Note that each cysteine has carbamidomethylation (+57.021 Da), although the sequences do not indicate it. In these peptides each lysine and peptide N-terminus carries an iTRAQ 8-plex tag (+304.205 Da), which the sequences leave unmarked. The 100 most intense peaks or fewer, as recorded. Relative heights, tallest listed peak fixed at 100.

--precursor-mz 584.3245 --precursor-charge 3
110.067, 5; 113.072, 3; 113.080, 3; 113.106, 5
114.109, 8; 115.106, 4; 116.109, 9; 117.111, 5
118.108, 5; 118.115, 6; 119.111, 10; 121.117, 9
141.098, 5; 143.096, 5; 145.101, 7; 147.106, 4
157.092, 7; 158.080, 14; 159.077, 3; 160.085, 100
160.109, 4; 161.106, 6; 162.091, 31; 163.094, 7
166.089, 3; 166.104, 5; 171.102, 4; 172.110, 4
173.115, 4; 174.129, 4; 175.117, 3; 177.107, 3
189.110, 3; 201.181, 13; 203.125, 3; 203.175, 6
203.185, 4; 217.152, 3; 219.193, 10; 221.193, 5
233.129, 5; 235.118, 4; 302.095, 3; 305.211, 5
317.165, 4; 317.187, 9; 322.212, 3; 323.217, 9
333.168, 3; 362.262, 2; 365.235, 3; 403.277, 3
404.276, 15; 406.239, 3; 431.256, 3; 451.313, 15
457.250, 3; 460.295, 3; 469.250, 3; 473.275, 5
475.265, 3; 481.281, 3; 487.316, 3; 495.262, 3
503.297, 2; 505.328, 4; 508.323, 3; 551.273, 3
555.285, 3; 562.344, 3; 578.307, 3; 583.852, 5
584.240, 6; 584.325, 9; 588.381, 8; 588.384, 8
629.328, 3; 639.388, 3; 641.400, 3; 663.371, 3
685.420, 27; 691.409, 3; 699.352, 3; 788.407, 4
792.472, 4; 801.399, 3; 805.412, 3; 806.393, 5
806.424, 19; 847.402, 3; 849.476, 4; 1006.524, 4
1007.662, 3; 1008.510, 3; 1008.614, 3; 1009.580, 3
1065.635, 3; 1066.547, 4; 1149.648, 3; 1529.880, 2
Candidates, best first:
- VTGEDPYPHK - 99%
Theoretical neutral mass: 1749.9511 Da
Bonds covered: 7 of 9
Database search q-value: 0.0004
Protein: Lysine--tRNA ligase (Kars1, Q99MN1)
Organism: Mus musculus
Observed mass: 1749.952 Da
Explained peaks:
reporter ion	113.106
reporter ion	114.109
reporter ion	115.106
reporter ion	116.109
reporter ion	117.111
reporter ion	118.108
reporter ion	118.115
reporter ion	119.111
reporter ion	121.117
intact tag	305.211
b1+	404.276
y1+	451.313
y5++	473.275
b2-H2O+	487.316
b2+	505.328
b3+	562.344
precursor+++	584.325
y2+	588.381
y3+	685.420
b5-H2O+	788.407
b5+	806.424
b7+	1066.547

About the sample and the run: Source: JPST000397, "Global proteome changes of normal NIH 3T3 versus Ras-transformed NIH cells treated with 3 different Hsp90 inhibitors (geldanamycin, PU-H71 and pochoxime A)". The sample is from Mus musculus. Conditions of this sample: material: cultured fibroblast cells; time: 24 h treatment; medium: DMEM with 10% fetal bovine serum; mixed in run: normal NIH-3T3 and Ras-transformed NIH-3T3 cells treated with vehicle (DMSO), geldanamycin, PU-H71 or pochoxime A. The enzyme used for digestion was trypsin. The instrument in this experiment was TripleTOF 5600.